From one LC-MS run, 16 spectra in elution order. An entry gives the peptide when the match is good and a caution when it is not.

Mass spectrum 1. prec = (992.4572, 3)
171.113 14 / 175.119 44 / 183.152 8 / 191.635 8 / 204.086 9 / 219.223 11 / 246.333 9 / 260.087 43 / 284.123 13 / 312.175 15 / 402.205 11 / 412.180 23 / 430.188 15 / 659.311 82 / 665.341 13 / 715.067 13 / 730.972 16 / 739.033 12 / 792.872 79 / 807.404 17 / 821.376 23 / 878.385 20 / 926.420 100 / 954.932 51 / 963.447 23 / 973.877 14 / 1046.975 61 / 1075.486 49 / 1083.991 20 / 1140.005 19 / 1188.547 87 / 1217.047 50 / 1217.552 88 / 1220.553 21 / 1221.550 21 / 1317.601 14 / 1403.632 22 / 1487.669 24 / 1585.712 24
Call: GLSGDLGPEGPSGPP[+15.9949]GPP[+15.9949]GPP[+15.9949]GSGGGQSHQHR
Assignment confidence: 0.65
Peak labels: 175.119 = y1, 312.175 = y2, 963.447 = y9, 1220.553 = y12, 1317.601 = y13, 659.311 = y13²⁺, 1487.669 = y15, 792.872 = y16²⁺, 821.376 = y17²⁺, 926.420 = y19²⁺, 954.932 = y20²⁺, 1046.975 = y22²⁺, 1075.486 = y23²⁺, 1140.005 = y24²⁺, 1188.547 = y25²⁺, 1217.047 = y26²⁺, 171.113 = b2, 430.188 = b5, 1221.550 = b14, 412.180 = b5-H2O, 260.087 = int(SGD), 284.123 = int(GPE), 1217.552 = y26²⁺ 13C

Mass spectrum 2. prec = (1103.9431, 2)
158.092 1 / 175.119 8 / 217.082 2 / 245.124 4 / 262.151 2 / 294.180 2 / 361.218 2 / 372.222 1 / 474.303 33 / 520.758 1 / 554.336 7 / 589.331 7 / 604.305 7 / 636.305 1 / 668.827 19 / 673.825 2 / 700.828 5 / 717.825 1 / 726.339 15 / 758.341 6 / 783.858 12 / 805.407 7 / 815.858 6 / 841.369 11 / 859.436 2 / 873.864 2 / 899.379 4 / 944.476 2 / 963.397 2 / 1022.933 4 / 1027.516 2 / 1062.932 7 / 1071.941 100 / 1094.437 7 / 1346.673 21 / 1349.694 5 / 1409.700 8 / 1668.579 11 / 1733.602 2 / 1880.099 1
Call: SEEDDDDEYM[+15.9949]RSEDIVSR via the M+1 peak
Assignment confidence: 0.99
Monoisotopic mass: 2204.8652 Da; Cleavages seen: 11 of 17; Order not shown by the fragments: S1-E2, E3-D5, Y9-R11, S12-E13
Peak labels: 175.119 = y1, 262.151 = y2, 361.218 = y3, 474.303 = y4, 589.331 = y5, 805.407 = y7, 636.305 = y10²⁺, 700.828 = y11²⁺, 758.341 = y12²⁺, 815.858 = y13²⁺, 217.082 = b2, 158.092 = y1-NH3, 245.124 = y2-NH3, 944.476 = y8-NH3, 604.305 = y10-CH4SO²⁺, 668.827 = y11-CH4SO²⁺, 726.339 = y12-CH4SO²⁺, 783.858 = y13-CH4SO²⁺, 1668.579 = b14-CH4SO, 1094.437 = precursor-H2O²⁺

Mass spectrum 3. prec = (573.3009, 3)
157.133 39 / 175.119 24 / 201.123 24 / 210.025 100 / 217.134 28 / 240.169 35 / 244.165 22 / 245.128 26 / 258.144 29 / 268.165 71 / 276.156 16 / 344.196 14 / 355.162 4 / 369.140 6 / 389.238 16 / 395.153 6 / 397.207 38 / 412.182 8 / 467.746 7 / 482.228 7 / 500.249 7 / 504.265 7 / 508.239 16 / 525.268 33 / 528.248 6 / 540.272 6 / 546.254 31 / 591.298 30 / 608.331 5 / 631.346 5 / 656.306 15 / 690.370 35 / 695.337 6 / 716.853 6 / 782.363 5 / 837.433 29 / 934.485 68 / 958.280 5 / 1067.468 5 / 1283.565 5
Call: [+26.0157]-IQEQMKPFVSDIEK
Assignment confidence: 0.90
Monoisotopic mass: 1716.8757 Da; Precursor error: +3.0 ppm; Cleavages seen: 11 of 13; Protein: Type-4 ice-structuring protein LS-12 (AFP4, B5XDA4); Taxon: Salmo salar; Order not shown by the fragments: I1-Q2, E13-K14
Peak labels: 276.156 = y2, 389.238 = y3, 504.265 = y4, 591.298 = y5, 690.370 = y6, 837.433 = y7, 934.485 = y8, 467.746 = y8²⁺, 268.165 = b2, 397.207 = b3, 525.268 = b4, 656.306 = b5, 258.144 = y2-H2O, 716.853 = y12-H2O²⁺, 508.239 = b4-NH3, 240.169 = a2, 217.134 = int(PF-CO), 245.128 = int(PF), 344.196 = int(PFV), 546.254 = int(PFVSD)

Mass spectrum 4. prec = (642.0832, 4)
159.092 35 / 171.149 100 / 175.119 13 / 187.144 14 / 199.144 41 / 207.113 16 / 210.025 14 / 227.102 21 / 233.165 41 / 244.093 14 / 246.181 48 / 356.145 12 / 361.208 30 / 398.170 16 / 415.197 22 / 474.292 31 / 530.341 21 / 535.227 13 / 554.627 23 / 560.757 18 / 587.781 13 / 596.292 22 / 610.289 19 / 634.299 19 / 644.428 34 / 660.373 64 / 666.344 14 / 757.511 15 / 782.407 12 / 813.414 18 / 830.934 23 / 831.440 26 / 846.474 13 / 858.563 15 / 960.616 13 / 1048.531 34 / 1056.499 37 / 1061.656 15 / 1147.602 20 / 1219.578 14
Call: VVAYYHVDKNEVVSDSVWIDVK via the M+1 peak
Assignment confidence: 0.90
Monoisotopic mass: 2563.2959 Da; Cleavages seen: 8 of 21; Protein: LOW QUALITY PROTEIN: complement C3 (LOC106586139, A0A1S3PMF1); Taxon: Salmo salar; Order not shown by the fragments: A3-V12, S14-D15, S16-V17, V21-K22
Peak labels: 246.181 = y2, 361.208 = y3, 474.292 = y4, 660.373 = y5, 846.474 = y7, 1048.531 = y9, 1147.602 = y10, 199.144 = b2, 171.149 = a2, 244.093 = int(NE), 398.170 = int(AYY), 415.197 = int(WID), 535.227 = int(AYYH), 159.092 = immonium W

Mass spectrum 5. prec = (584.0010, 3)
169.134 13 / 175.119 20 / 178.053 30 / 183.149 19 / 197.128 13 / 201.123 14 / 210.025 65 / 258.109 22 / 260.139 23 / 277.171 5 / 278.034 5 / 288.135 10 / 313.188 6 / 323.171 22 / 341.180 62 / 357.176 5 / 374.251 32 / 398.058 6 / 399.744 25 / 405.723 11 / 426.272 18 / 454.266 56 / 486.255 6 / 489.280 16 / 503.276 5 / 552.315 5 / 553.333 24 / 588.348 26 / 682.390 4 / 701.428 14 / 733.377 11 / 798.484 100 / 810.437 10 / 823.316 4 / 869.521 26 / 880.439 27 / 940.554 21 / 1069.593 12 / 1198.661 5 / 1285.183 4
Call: [+26.0157]-IGSGLVQEAAPLVDKAR
Assignment confidence: 0.90
Monoisotopic mass: 1748.9785 Da; Precursor error: +1.5 ppm; Cleavages seen: 13 of 16; Order not shown by the fragments: I1-G2, S3-G4, K15-A16
Peak labels: 175.119 = y1, 374.251 = y3, 489.280 = y4, 588.348 = y5, 701.428 = y6, 798.484 = y7, 399.744 = y7²⁺, 869.521 = y8, 940.554 = y9, 1069.593 = y10, 197.128 = b2, 341.180 = b4, 454.266 = b5, 553.333 = b6, 810.437 = b8, 323.171 = b4-H2O, 169.134 = a2, 313.188 = a4, 426.272 = a5, 258.109 = int(QE), 357.176 = int(VQE)

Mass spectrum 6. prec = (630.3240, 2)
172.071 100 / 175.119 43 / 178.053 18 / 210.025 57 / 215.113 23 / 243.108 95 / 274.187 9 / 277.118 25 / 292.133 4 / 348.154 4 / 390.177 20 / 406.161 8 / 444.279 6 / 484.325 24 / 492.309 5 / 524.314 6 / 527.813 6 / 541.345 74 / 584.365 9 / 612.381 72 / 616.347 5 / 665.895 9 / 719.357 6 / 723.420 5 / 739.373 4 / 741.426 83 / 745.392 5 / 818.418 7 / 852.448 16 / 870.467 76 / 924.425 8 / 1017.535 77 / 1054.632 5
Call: [+43.0058]-AGAFEEAGPIVR
Assignment confidence: 0.90
Monoisotopic mass: 1258.6306 Da; Precursor error: +2.3 ppm; Cleavages seen: 9 of 11; Order not shown by the fragments: A1-G2, P9-I10
Peak labels: 175.119 = y1, 274.187 = y2, 484.325 = y4, 541.345 = y5, 612.381 = y6, 741.426 = y7, 870.467 = y8, 1017.535 = y9, 172.071 = b2, 243.108 = b3, 390.177 = b4, 524.314 = y5-NH3, 723.420 = y7-H2O, 215.113 = a3, 277.118 = int(FE), 348.154 = int(AFE), 406.161 = int(FEE)

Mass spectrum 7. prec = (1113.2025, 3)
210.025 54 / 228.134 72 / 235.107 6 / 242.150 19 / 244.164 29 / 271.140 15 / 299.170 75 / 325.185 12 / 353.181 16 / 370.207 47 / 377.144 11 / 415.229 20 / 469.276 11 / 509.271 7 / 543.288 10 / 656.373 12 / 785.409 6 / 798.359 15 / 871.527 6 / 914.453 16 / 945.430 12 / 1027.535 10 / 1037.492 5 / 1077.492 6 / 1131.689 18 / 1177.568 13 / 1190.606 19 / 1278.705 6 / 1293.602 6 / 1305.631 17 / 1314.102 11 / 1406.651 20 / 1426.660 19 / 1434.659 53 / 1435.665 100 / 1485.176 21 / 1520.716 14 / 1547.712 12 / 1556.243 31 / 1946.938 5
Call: VQAAVGPMTESLGEGQGQAAKDYIEELQGNPK plus a sodium ion in place of a proton (+21.982 Da), site not determined
Assignment confidence: 0.90
Protein: Apolipoprotein A-II (apoa2, A0A1S3N7Q2); Taxon: Salmo salar
Peak labels: 244.164 = y2, 415.229 = y4, 543.288 = y5, 656.373 = y6, 785.409 = y7, 914.453 = y8, 1027.535 = y9, 1190.606 = y10, 1305.631 = y11, 1077.492 = y20²⁺, 1177.568 = y22²⁺, 1406.651 = y26²⁺, 1037.492 = y30³⁺, 228.134 = b2, 299.170 = b3, 370.207 = b4, 469.276 = b5, 1547.712 = b30²⁺, 1426.660 = y27-NH3²⁺, 353.181 = b4-NH3, 509.271 = b6-NH3, 242.150 = int(LQ), 271.140 = int(QAA), 325.185 = int(AVGP)

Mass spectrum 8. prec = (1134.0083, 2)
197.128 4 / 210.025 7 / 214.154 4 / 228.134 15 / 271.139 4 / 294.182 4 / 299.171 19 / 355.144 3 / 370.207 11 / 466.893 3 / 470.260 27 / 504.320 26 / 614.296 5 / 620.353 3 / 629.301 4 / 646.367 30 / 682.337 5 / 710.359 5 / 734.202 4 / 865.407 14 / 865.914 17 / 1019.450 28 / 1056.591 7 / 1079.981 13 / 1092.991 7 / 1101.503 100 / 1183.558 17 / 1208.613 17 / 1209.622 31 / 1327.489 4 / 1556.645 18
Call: TGGAADRFGADSFGMDLGAFM[+15.9949]R via the M+1 peak
Assignment confidence: 0.60
Peak labels: 710.359 = y6, 629.301 = b7, 1019.450 = b11, 1556.645 = b16, 646.367 = y6-CH4SO, 1183.558 = y11-CH4SO, 1101.503 = precursor-CH4SO²⁺

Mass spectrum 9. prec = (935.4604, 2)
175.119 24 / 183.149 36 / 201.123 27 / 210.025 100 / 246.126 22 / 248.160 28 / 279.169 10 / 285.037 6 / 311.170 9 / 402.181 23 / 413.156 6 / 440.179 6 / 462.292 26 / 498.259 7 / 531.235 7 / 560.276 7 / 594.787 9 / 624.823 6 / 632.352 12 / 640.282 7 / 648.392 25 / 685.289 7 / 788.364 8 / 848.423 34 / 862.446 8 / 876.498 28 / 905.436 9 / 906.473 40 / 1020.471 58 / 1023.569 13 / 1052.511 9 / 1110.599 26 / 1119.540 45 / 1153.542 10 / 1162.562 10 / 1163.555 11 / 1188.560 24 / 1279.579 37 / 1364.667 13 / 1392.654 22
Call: RAQYITDGDVC[+57.0215]IQAFL
Assignment confidence: 0.99
Monoisotopic mass: 1868.9091 Da; Precursor error: -1.5 ppm; Cleavages seen: 8 of 15; Order not shown by the fragments: R1-I5, T6-D7, Q13-A14, F15-L16
Peak labels: 279.169 = y2, 632.352 = b5, 848.423 = b7, 905.436 = b8, 1020.471 = b9, 1119.540 = b10, 560.276 = b10²⁺, 1279.579 = b11, 640.282 = b11²⁺, 1392.654 = b12, 402.181 = int(C[+57.0215]IQ)

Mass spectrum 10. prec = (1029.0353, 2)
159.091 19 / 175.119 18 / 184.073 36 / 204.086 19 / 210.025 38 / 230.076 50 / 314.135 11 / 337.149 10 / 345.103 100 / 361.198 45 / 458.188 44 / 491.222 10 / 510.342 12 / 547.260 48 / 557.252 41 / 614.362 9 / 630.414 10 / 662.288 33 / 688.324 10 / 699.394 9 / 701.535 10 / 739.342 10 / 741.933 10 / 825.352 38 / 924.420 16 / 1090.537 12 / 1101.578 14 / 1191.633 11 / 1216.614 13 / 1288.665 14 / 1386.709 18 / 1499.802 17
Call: NDDLVIVADFDDLTHLLK via the M+1 peak
Assignment confidence: 0.90
Monoisotopic mass: 2055.0524 Da; Cleavages seen: 8 of 17; Protein: Meprin A subunit (mep1a.2, A0A1S3MAL5); Taxon: Salmo salar; Order not shown by the fragments: N1-D2, V7-A8, F10-T14, H15-K18
Peak labels: 510.342 = y4, 1101.578 = y9, 1216.614 = y10, 1386.709 = y12, 1499.802 = y13, 230.076 = b2, 345.103 = b3, 458.188 = b4, 557.252 = b5

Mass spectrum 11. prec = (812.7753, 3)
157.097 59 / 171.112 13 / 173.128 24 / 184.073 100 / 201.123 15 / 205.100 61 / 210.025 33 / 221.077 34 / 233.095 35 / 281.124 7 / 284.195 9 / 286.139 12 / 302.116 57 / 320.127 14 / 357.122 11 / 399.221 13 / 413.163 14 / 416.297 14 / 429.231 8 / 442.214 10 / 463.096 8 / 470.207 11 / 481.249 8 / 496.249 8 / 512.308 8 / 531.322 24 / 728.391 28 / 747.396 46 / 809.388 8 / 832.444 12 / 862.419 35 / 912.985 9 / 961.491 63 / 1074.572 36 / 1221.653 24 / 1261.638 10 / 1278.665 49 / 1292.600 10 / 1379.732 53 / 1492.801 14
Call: TMSILDIGLLTGFIVDTDDLKR
Assignment confidence: 0.99
Monoisotopic mass: 2435.2982 Da; Precursor error: +2.4 ppm; Cleavages seen: 11 of 21; Order not shown by the fragments: T1-M2, I4-L9, L10-T11, T17-D18, L20-R22
Peak labels: 416.297 = y3, 531.322 = y4, 747.396 = y6, 862.419 = y7, 961.491 = y8, 481.249 = y8²⁺, 1074.572 = y9, 1221.653 = y10, 1278.665 = y11, 1492.801 = y13, 233.095 = b2, 320.127 = b3, 1261.638 = y11-NH3, 302.116 = b3-H2O, 205.100 = a2, 171.112 = int(IG), 173.128 = int(SI-CO), 201.123 = int(SI), 284.195 = int(IGL), 286.139 = int(DIG), 399.221 = int(LDIG), 429.231 = int(SILD)

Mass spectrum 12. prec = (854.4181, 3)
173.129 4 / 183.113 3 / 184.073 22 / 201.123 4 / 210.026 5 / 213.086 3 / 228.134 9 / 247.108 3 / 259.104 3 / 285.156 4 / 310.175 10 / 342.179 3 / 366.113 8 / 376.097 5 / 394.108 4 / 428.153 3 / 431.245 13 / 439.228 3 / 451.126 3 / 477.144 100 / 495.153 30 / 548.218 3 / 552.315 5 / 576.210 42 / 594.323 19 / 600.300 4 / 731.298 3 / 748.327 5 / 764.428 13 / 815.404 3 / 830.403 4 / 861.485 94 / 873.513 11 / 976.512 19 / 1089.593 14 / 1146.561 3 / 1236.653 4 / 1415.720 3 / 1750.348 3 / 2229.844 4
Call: C[+57.0215]SYTVIGNSLDNFIDPGIGNIYK via the M+1 peak
Assignment confidence: 0.85
Monoisotopic mass: 2559.2315 Da; Cleavages seen: 7 of 22; Protein: Uncharacterized protein (LOC106570873, A0ABM3CXL7); Taxon: Salmo salar; Order not shown by the fragments: C1-N12, G17-I18, G19-I21, Y22-K23
Peak labels: 310.175 = y2, 594.323 = y5, 764.428 = y7, 861.485 = y8, 431.245 = y8²⁺, 976.512 = y9, 1089.593 = y10, 1236.653 = y11, 228.134 = int(GIG), 259.104 = int(GNS), 285.156 = int(IGN), 342.179 = int(GIGN), 439.228 = int(PGIGN), 552.315 = int(PGIGNI)

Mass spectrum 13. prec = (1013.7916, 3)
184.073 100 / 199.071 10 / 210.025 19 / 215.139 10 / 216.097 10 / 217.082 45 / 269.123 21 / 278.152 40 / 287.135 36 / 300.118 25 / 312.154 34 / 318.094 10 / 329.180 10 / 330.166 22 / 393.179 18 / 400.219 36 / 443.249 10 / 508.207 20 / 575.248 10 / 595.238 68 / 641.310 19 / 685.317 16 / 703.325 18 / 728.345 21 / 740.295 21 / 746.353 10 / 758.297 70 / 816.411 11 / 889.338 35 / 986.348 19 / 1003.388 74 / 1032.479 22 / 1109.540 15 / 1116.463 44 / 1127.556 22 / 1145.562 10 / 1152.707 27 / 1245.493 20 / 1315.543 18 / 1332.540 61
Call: ASQLSSELDTLITDTMSELNMYSDDMK via the M+1 peak
Assignment confidence: 0.99
Monoisotopic mass: 3037.3454 Da; Cleavages seen: 16 of 26; Protein: Apolipoprotein Ea (apoea, A0A1S3M355); Taxon: Salmo salar; Order not shown by the fragments: A1-Q3, S5-E7, D9-T10, I12-M16, M26-K27
Peak labels: 278.152 = y2, 393.179 = y3, 508.207 = y4, 595.238 = y5, 758.297 = y6, 889.338 = y7, 1003.388 = y8, 1116.463 = y9, 1245.493 = y10, 1332.540 = y11, 287.135 = b3, 400.219 = b4, 703.325 = b7, 816.411 = b8, 1032.479 = b10, 1145.562 = b11, 740.295 = y6-H2O, 986.348 = y8-NH3, 269.123 = b3-H2O, 685.317 = b7-H2O, 1127.556 = b11-H2O, 199.071 = int(SE-H2O), 215.139 = int(TL), 216.097 = int(SQ), 217.082 = int(SE), 312.154 = int(SEL-H2O), 318.094 = int(SDD), 329.180 = int(SQL), 330.166 = int(SEL), 443.249 = int(LDTL)

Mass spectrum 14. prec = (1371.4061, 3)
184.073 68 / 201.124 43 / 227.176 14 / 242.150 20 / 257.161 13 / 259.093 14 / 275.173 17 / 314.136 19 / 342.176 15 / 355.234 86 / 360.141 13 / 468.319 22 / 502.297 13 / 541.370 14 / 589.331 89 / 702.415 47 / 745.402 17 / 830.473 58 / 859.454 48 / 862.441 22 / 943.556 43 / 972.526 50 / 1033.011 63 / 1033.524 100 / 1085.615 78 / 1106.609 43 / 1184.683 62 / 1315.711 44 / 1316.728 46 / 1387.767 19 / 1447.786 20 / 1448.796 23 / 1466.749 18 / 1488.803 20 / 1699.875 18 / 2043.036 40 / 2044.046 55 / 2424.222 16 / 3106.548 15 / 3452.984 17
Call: ILQLPDNNTNTELTEEILALQNAINNLYIQISNLQK via the M+3 peak
Assignment confidence: 0.80
Also possible: ILQLPDNNTNTELTEEILALQN[+0.9840]AINNLYIQISNLQK via the M+2 peak [0.05]
The extra dalton could be deamidation or an isotope peak.
Protein: Leucine-rich repeat-containing protein DDB_G0290503 isoform X1 (LOC106569441, A0ABM3CUI0); Taxon: Salmo salar
Peak labels, assuming the first: 275.173 = y2, 502.297 = y4, 589.331 = y5, 702.415 = y6, 830.473 = y7, 943.556 = y8, 1447.786 = y12, 227.176 = b2, 355.234 = b3, 468.319 = b4, 1466.749 = b13, 257.161 = y2-H2O, 1316.728 = y11-NH3, 342.176 = int(INN), 360.141 = int(TEE), 1448.796 = y12 13C

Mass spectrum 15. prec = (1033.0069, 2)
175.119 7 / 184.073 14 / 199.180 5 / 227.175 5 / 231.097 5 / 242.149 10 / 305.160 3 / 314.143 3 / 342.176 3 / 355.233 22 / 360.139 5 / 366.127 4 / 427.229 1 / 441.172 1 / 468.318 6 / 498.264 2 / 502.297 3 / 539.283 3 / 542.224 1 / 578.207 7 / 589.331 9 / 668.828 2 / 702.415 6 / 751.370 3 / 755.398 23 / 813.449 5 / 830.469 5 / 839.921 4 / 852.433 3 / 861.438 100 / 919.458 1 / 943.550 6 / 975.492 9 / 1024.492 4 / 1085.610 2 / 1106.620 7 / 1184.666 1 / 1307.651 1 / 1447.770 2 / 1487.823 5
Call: DLDPDTAMVLINYIFFR with a sodium ion in place of a proton (+21.982 Da) (unlocalised)
Assignment confidence: 0.40
Peak labels: 175.119 = y1, 1085.610 = y8, 1487.823 = y12, 366.127 = b3, 578.207 = b5, 305.160 = y2-NH3, 1024.492 = precursor-NH3²⁺

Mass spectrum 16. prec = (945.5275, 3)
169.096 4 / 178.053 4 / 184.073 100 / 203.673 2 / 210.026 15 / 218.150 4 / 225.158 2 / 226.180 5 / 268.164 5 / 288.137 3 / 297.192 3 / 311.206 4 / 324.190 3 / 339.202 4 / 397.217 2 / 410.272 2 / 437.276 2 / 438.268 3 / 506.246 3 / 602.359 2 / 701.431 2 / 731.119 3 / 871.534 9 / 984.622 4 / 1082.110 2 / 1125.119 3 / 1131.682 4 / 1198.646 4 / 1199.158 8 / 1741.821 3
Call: LGPAVFSADIQEAFQKFLAVVVSALGR via the M+1 peak
Assignment confidence: 0.90
Monoisotopic mass: 2832.5538 Da; Cleavages seen: 9 of 26; Order not shown by the fragments: L1-P3, S7-K16, A19-V20, V22-R27
Peak labels: 602.359 = y6, 701.431 = y7, 871.534 = y9, 984.622 = y10, 1131.682 = y11, 1125.119 = y21²⁺, 1198.646 = y22²⁺, 268.164 = b3, 339.202 = b4, 438.268 = b5, 311.206 = a4, 410.272 = a5

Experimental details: This sample is of Salmo salar origin. The sample: material: blood plasma. The protease used was trypsin. The mass spectrometer used for acquisition was Q Exactive.